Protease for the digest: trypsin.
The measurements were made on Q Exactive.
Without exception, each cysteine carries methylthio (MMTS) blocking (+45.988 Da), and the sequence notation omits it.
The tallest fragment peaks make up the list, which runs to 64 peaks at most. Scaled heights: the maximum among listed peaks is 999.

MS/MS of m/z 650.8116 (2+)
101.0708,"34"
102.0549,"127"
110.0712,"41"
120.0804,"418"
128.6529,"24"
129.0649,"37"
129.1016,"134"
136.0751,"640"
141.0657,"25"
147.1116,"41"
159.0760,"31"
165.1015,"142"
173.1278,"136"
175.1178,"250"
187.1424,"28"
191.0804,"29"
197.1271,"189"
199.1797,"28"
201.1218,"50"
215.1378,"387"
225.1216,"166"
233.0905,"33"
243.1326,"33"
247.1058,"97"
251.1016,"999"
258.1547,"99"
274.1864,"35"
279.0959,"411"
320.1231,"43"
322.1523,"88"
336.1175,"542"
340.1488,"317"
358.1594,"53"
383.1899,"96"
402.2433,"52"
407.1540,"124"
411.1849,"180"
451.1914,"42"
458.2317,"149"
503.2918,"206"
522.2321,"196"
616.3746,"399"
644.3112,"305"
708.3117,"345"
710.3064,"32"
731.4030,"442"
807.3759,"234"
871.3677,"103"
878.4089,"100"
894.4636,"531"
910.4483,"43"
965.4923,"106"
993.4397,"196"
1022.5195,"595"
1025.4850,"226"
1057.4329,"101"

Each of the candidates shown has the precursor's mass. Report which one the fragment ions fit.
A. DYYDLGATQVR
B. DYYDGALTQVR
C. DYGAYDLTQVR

Candidate C. b and y ions matched: 6 for A, 7 for B and 12 for C.

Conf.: almost certain
Ion assignments: imm(Q) (101.0708), internal GA (129.0649), imm(Y) (136.0751), y1 (175.1178), internal LT-CO (187.1424), internal LT-H2O (197.1271), internal LT (215.1378), a2 (251.1016), y2 (274.1864), b2 (279.0959), b3 (336.1175), y3 (402.2433), b4 (407.1540), y4 (503.2918), y5 (616.3746), y6 (731.4030), y7 (894.4636), y8 (965.4923), y9 (1022.5195)